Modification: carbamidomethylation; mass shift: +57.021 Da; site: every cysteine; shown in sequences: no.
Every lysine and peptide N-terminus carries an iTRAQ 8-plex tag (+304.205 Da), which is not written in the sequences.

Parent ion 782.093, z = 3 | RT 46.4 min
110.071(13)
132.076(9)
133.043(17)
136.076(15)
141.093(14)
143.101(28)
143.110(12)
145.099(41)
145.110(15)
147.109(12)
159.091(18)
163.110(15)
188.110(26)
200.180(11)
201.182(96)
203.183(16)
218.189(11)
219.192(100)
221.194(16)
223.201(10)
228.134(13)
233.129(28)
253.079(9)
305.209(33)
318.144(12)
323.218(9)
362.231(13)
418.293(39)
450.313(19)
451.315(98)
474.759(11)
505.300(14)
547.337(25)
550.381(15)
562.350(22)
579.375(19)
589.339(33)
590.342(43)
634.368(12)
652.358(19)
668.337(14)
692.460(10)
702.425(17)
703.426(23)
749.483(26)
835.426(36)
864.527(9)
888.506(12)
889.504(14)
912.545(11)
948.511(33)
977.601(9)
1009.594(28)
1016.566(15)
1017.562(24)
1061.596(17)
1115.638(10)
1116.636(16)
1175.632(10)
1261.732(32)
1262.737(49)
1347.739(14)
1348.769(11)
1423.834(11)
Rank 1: IECQLLNCPYGLQK (0.99)
Intensity explained: 32%
Bonds covered: 12 of 13
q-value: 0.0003
Source protein: Putative papilin-like isoform X6 (C7M84_016394, A0A423SN04)
Residues: 86-99
Order taken from the database: C3-Q4
Fragment ions:
| m/z | ion |
|---|---|
| 133.043 | Imm-C(cam) |
| 136.076 | Imm-Y |
| 305.209 | whole tag |
| 318.144 | int. PYG |
| 418.293 | b1 |
| 451.315 | y1 |
| 505.300 | y6(2+) |
| 547.337 | b2 |
| 562.350 | y2-17 |
| 579.375 | y2 |
| 692.460 | y3 |
| 749.483 | y4 |
| 835.426 | b4 |
| 912.545 | y5 |
| 948.511 | b5 |
| 1009.594 | y6 |
| 1061.596 | b6 |
| 1175.632 | b7 |

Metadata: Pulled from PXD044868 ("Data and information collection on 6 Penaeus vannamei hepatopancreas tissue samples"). The origin of the sample is Penaeus vannamei. The sample: material: hepatopancreas; treatment: white spot syndrome virus infection; time: 12 h post infection. enzyme=trypsin. Measured on Q Exactive HF.